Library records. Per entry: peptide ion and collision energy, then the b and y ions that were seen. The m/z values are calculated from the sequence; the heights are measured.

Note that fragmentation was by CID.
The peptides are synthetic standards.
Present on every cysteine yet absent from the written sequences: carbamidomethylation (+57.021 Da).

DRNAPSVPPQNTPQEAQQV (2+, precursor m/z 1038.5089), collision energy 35
(374.2034 3) y3
(386.1783 8) b3
(445.2405 3) y4
(457.2154 42) b4
(554.2681 7) b5
(574.2831 3) y5
(639.3153 1) b12^2
(641.3002 50) b6
(702.3417 2) y6
(740.3686 943) b7
(799.3945 96) y7
(816.3923 3) b15^2
(837.4213 17) b8
(851.9108 3) b16^2
(900.4421 26) y8
(915.9401 61) b17^2
(934.4741 2) b9
(979.9694 139) b18^2
(980.9954 24) y18^2
(1014.4850 14) y9
(1062.5327 22) b10
(1142.5437 8) y10
(1176.5756 33) b11
(1239.5964 17) y11
(1277.6233 98) b12
(1336.6492 999) y12
(1374.6760 2) b13
(1435.7175 24) y13
(1502.7346 14) b14
(1522.7496 3) y14
(1619.8024 63) y15
(1631.7772 16) b15
(1690.8395 6) y16
(1702.8143 18) b16
(1804.8824 4) y17
(1830.8729 8) b17

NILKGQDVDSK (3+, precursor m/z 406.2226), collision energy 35
(147.1128 1) y1
(175.0895 1) y3^2
(224.6237 1) y4^2
(228.1343 103) b2
(234.1448 60) y2
(235.1603 5) b4^2
(282.1372 2) y5^2
(327.7003 2) b6^2
(341.2183 7) b3
(346.1665 1) y6^2
(349.1718 13) y3
(374.6772 4) y7^2
(385.2138 6) b7^2
(438.7247 24) y8^2
(448.2402 4) y4
(469.3133 1) b4
(492.2614 39) b9^2
(495.2667 999) y9^2
(526.3348 1) b5
(535.7775 1) b10^2
(551.8088 22) y10^2
(563.2672 6) y5
(654.3933 1) b6
(691.3257 1) y6
(748.3472 5) y7
(769.4203 1) b7
(876.4421 1) y8

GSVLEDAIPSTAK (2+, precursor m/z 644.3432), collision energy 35
(218.1499 11) y2
(244.1292 28) b3
(319.1976 18) y3
(344.2054 4) y7^2
(357.2133 42) b4
(406.2296 19) y4
(466.2402 12) y9^2
(486.2558 93) b5
(503.2824 999) y5
(522.7822 84) y10^2
(572.3164 48) y11^2
(601.2828 47) b6
(615.8325 142) y12^2
(616.3665 262) y6
(672.3199 93) b7
(687.4036 77) y7
(785.4039 562) b8
(802.4305 184) y8
(882.4567 30) b9
(931.4731 188) y9
(969.4888 15) b10
(1044.5571 131) y10
(1070.5364 30) b11
(1141.5735 29) b12
(1143.6256 4) y11

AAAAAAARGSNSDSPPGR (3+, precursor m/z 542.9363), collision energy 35
(165.1002 1) y3^2
(175.1190 5) y1
(214.1186 204) b3
(232.1404 5) y2
(257.1426 161) y5^2
(285.1557 245) b4
(314.6561 6) y6^2
(329.1932 82) y3
(356.1928 346) b5
(356.1985 346) b9^2
(358.1721 27) y7^2
(399.7145 138) b10^2
(415.1936 106) y8^2
(426.2459 361) y4
(427.2299 341) b6
(456.7359 198) b11^2
(458.7096 17) y9^2
(487.2203 198) y10^2
(498.2671 108) b7
(500.2520 304) b12^2
(513.2780 474) y5
(557.7654 242) b13^2
(565.2709 118) y11^2
(600.7894 999) y12^2
(601.2814 999) b14^2
(628.3049 260) y6
(636.3080 702) y13^2
(649.8078 18) b15^2
(654.3682 223) b8
(671.8265 807) y14^2
(698.3342 229) b16^2
(707.3451 529) y15^2
(711.3896 41) b9
(715.3369 164) y7
(726.8449 7) b17^2
(742.8636 703) y16^2
(778.3822 8) y17^2
(798.4217 155) b10
(829.3799 78) y8
(912.4646 57) b11
(916.4119 1) y9
(973.4333 25) y10
(999.4966 10) b12
(1114.5236 38) b13
(1201.5557 31) b14

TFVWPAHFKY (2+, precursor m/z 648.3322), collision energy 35
(182.0812 1) y1
(249.1234 409) b2
(310.1761 71) y2
(333.1739 2) y5^2
(348.1918 315) b3
(381.7003 19) y6^2
(420.2136 5) b7^2
(457.2445 97) y3
(474.7400 80) y7^2
(493.7478 11) b8^2
(524.2742 340) y8^2
(534.2711 258) b4
(557.7953 182) b9^2
(594.3035 65) y4
(597.8083 44) y9^2
(631.3239 52) b5
(665.3406 33) y5
(702.3610 25) b6
(762.3933 999) y6
(839.4199 104) b7
(948.4727 612) y7
(986.4883 103) b8
(1047.5410 284) y8
(1114.5833 27) b9
(1194.6095 1) y9

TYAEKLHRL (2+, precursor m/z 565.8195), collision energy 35
(265.1183 282) b2
(288.2030 195) y2
(333.7241 77) y5^2
(336.1554 162) b3
(398.2454 55) y6^2
(422.2216 4) b7^2
(425.2619 705) y3
(433.7640 900) y7^2
(465.1980 154) b4
(500.2722 488) b8^2
(515.2957 219) y8^2
(538.3460 999) y4
(593.2930 57) b5
(666.4410 496) y5
(706.3770 234) b6
(795.4835 303) y6
(843.4359 130) b7
(866.5207 554) y7
(1029.5840 4) y8

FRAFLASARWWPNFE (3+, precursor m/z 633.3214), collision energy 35
(295.1288 28) y2
(304.1768 1) b2
(318.1868 4) b5^2
(375.2139 10) b3
(397.2214 3) b7^2
(409.1718 5) y3
(506.2245 280) y4
(510.7905 39) b9^2
(522.2823 4) b4
(553.2643 15) y8^2
(603.8302 68) b10^2
(692.3038 28) y5
(696.8698 999) b11^2
(706.4035 3) b6
(745.3962 27) b12^2
(762.3751 4) y12^2
(793.4355 8) b7
(802.4177 222) b13^2
(864.4727 2) b8
(875.9443 210) y14^2
(875.9519 210) b14^2
(878.3832 16) y6
(1020.5737 3) b9
(1034.4843 3) y7

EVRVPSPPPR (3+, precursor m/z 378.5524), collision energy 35
(175.1190 32) y1
(185.1159 21) y3^2
(193.1133 3) b3^2
(229.1183 7) b2
(233.6423 962) y4^2
(272.1717 22) y2
(277.1583 14) y5^2
(291.1739 5) b5^2
(325.6847 999) y6^2
(334.6899 89) b6^2
(369.2245 420) y3
(383.2163 5) b7^2
(385.2194 36) b3
(453.2694 89) y8^2
(466.2773 832) y4
(480.2691 19) b9^2
(484.2878 21) b4
(502.8036 10) y9^2
(553.3093 39) y5
(581.3406 4) b5
(650.3621 320) y6
(668.3726 72) b6

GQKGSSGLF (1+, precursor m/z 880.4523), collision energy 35
(279.1703 38) y2
(314.1823 17) b3
(336.1918 16) y3
(371.2037 76) b4
(423.2238 43) y4
(458.2358 127) b5
(510.2558 28) y5
(545.2678 148) b6
(567.2773 55) y6
(602.2892 104) b7
(695.3723 765) y7
(715.3734 999) b8
(823.4308 10) y8